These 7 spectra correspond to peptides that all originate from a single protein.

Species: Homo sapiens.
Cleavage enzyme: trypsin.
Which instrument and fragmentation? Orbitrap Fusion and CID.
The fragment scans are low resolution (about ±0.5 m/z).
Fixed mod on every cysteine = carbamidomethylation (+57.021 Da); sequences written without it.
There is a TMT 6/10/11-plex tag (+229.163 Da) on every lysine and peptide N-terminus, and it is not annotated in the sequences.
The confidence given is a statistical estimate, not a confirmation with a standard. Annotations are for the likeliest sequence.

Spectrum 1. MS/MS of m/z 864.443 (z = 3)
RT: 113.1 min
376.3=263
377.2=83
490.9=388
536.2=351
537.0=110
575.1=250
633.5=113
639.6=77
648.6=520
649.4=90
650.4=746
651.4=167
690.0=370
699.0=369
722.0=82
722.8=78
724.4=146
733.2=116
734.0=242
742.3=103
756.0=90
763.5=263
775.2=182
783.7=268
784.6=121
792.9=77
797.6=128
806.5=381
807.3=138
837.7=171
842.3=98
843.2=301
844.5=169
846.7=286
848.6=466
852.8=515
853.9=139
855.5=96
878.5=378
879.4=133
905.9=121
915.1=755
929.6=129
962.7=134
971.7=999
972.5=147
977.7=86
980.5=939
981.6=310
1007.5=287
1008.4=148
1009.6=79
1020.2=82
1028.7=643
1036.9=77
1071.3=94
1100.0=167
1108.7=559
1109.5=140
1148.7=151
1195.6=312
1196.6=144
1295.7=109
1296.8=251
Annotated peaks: y(1) +K = 376.3; y(2) +C = 536.2; y(3) +N = 650.4; y(4) +L = 763.5; y(5) +D = 878.5; y(6) +E = 1007.5; y(8) +ST = 1195.6; y(9) +T = 1296.8; y(12)++ +PAF = 806.5; y(16)++ = 977.7; b(8) = 980.5; b(8)++ = 490.9; b(10) +PA = 1148.7; b(10)++ = 575.1; b(11) +F = 1295.7; b(11)++ = 648.6; b(12)++ +T = 699.0; b(13)++ +S = 742.3; b(14)++ +T = 792.9; b(16)++ +ED = 915.1; b(17)++ +L = 971.7; b(18)++ +N = 1028.7; y(12)-H2O++ = 797.6; b(11)-H2O++ = 639.6; b(12)-H2O++ = 690.0; b(15)-H2O++ = 848.6; y(7) or b(19)++ = 1108.7; y(1) isotope = 377.2; y(2) isotope = 537.0; y(3) isotope = 651.4; y(5) isotope = 879.4; b(8) isotope = 981.6; y(6) isotope = 1008.4; y(8) isotope = 1196.6
Assignment: AHSLGGLDPAFTSTEDLNCK (high, 99%)

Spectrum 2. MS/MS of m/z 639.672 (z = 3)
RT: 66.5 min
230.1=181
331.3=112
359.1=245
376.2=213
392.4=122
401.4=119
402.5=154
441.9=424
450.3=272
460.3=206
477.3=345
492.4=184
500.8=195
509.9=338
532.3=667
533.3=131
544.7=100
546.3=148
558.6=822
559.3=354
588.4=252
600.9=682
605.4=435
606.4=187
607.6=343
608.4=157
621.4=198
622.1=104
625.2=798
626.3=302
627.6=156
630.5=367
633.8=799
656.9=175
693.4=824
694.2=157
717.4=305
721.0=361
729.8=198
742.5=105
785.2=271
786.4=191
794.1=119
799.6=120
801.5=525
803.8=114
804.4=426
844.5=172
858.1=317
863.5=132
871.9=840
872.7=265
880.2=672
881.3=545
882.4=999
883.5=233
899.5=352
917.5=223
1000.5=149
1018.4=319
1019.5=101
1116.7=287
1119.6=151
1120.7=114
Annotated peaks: y(4) = 532.3; y(8) = 899.5; y(8)++ = 450.3; y(9) +T = 1000.5; y(11)++ +SI = 600.9; y(13)++ +QE = 729.8; y(14)++ +E = 794.1; b(1) +T = 331.3; b(2) +E = 460.3; b(3) +Q = 588.4; b(4) +E = 717.4; b(5) +S = 804.4; b(6) +I = 917.5; b(7) +T = 1018.4; b(7)++ = 509.9; b(8)++ +P = 558.6; b(11)++ +GGR = 693.4; b(14)++ +PPY = 871.9; y(9)++ or b(7)-H2O++ = 500.8; p-H2O+++ = 633.8; y(4) isotope = 533.3; b(7) isotope = 1019.5
Assignment: TEQESITPGGRPPYR (high, 99%)

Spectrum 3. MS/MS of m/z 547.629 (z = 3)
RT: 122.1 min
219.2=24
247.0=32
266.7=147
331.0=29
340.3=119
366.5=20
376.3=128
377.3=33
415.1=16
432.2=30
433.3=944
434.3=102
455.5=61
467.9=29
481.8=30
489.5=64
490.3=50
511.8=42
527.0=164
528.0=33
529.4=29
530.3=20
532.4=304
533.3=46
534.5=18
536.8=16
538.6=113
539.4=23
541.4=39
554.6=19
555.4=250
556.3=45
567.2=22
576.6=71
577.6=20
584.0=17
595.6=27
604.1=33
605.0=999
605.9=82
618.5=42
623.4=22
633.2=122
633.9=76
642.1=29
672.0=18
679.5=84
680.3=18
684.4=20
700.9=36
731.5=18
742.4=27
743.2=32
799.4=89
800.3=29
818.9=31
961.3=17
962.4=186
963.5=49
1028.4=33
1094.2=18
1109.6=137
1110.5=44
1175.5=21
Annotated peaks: y(1) +K = 376.3; y(2) +G = 433.3; y(3) +V = 532.4; y(3)++ = 266.7; y(4) +F = 679.5; y(4)++ = 340.3; b(3) +YYQ = 684.4; b(4) +D = 799.4; b(5) +Y = 962.4; b(5)++ = 481.8; b(6) +F = 1109.6; b(6)++ = 555.4; b(7)++ +V = 605.0; b(8)++ +G = 633.2; y(1) isotope = 377.3; y(2) isotope = 434.3; y(3) isotope = 533.3; b(4) isotope = 800.3; b(5) isotope = 963.5; b(6) isotope = 1110.5
Assignment: YYQDYFVGK (high, 99%)

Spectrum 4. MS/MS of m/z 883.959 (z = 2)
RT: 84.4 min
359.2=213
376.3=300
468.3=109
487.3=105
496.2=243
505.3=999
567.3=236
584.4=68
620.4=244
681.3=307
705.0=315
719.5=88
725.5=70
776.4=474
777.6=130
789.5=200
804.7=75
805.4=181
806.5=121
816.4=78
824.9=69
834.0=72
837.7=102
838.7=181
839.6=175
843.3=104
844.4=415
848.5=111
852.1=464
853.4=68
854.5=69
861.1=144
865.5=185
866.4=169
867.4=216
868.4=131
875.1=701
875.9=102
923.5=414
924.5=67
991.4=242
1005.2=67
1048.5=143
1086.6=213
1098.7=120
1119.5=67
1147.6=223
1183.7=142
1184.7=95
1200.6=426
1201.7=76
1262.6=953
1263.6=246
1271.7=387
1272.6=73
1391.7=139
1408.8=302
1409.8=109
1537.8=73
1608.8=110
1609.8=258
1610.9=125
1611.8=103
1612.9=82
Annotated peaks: y(1) +K = 376.3; y(2) +E = 505.3; y(3) +D = 620.4; y(4) +V = 719.5; y(5) +G = 776.4; y(6) +F = 923.5; y(7) +Y = 1086.6; y(8) +N = 1200.6; y(9) +A = 1271.7; y(10) +H = 1408.8; y(10)++ = 705.0; b(1) +E = 359.2; b(2) +H = 496.2; b(3) +A = 567.3; b(4) +N = 681.3; b(5) +Y = 844.4; b(6) +F = 991.4; b(7) +G = 1048.5; b(8) +V = 1147.6; b(9) +D = 1262.6; b(10) +E = 1391.7; y(2)-H2O = 487.3; a(2) = 468.3; a(5) = 816.4; a(8) = 1119.5; p-H2O++ = 875.1; y(5) isotope = 777.6; y(6) isotope = 924.5; y(8) isotope = 1201.7; b(9) isotope = 1263.6; y(9) isotope = 1272.6; y(10) isotope = 1409.8
Assignment: EHANYFGVDEK (high, 99%)

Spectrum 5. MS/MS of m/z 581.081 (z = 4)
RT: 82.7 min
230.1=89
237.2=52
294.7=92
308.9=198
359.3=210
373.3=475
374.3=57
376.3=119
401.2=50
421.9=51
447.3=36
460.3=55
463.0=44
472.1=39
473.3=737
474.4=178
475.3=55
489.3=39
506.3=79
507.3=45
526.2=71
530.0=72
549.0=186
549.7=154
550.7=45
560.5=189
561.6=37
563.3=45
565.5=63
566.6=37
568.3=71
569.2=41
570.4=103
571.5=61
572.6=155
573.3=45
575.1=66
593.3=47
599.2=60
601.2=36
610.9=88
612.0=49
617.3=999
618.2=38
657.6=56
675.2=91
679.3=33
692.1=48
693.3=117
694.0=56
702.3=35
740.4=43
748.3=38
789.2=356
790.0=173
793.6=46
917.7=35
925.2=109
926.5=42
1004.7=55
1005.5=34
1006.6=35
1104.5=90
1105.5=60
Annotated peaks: y(1) +K = 376.3; y(2) +P = 473.3; y(3)++ +D = 294.7; y(4) +S = 675.2; y(8)++ = 565.5; y(10)++ +PR = 692.1; y(11)++ +P = 740.4; y(12)++ +P = 789.2; b(3)++ +RTE = 308.9; b(4)++ +E = 373.3; b(14)++ = 925.2; b(14)+++ = 617.3; y(1)-NH3 = 359.3; y(3)-H2O = 570.4; b(10)-H2O++ or b(10)-NH3++ = 693.3; y(2) isotope = 474.4
Assignment: RTEEPPPRPLPFSDPK (high, 99%)

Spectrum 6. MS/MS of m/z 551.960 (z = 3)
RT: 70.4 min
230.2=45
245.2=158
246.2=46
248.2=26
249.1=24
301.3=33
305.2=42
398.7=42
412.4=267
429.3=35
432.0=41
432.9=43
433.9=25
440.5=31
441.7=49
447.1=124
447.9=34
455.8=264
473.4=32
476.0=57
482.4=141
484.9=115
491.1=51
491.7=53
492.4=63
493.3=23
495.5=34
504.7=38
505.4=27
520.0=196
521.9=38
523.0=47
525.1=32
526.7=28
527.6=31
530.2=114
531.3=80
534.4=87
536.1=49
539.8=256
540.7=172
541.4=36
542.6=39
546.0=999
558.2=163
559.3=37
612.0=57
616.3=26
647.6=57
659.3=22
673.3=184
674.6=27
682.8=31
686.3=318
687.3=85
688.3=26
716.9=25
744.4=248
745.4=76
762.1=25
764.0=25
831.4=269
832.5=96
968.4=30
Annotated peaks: y(5) = 616.3; y(6) +G = 673.3; y(7) +A = 744.4; y(8) +S = 831.4; y(9) +H = 968.4; y(9)++ = 484.9; b(1) +A = 301.3; b(3) +GA = 429.3; b(4) +E = 558.2; b(5) +Q = 686.3; b(6)++ +H = 412.4; b(7)++ +S = 455.8; b(9)++ +AG = 520.0; y(10)-H2O++ = 539.8; b(8)-H2O++ = 482.4; a(4) = 530.2; p-H2O+++ = 546.0; b(4) isotope = 559.3; b(5) isotope = 687.3; y(7) isotope = 745.4; y(8) isotope = 832.5
Assignment: AGAEQHSAGAIAWR (high, 99%)

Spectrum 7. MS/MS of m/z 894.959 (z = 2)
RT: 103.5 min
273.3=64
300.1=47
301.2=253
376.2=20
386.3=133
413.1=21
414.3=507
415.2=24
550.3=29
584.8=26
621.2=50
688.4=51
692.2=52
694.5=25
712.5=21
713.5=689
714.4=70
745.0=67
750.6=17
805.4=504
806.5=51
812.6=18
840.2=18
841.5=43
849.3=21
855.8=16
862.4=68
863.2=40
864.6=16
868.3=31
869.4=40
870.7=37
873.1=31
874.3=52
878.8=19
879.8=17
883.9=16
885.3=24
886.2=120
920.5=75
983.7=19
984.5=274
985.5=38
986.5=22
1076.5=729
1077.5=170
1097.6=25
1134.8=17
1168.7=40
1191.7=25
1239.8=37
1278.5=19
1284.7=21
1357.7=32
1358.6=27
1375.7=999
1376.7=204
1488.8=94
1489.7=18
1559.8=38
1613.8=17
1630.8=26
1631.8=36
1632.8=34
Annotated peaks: y(5) = 550.3; y(6) +A = 621.2; y(7) +A = 692.2; y(8) +L = 805.4; y(9) +D = 920.5; y(11) +GV = 1076.5; y(14) +PSD = 1375.7; y(14)++ = 688.4; y(15) +I = 1488.8; y(15)++ = 745.0; b(1) +A = 301.2; b(2) +I = 414.3; b(5) +PSD = 713.5; b(7) +GV = 869.4; b(8) +D = 984.5; b(9) +L = 1097.6; b(10) +A = 1168.7; b(11) +A = 1239.8; y(14)-H2O = 1357.7; a(1) = 273.3; a(2) = 386.3; a(7) = 841.5; p-H2O++ = 886.2; b(2) isotope = 415.2; b(5) isotope = 714.4; y(8) isotope = 806.5; b(8) isotope = 985.5; y(11) isotope = 1077.5; y(14) isotope = 1376.7; y(15) isotope = 1489.7
Assignment: AIPSDGVDLAASCGAR (high, 99%)

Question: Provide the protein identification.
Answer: Signal-induced proliferation-associated 1-like protein 3 (SIPA1L3, O60292).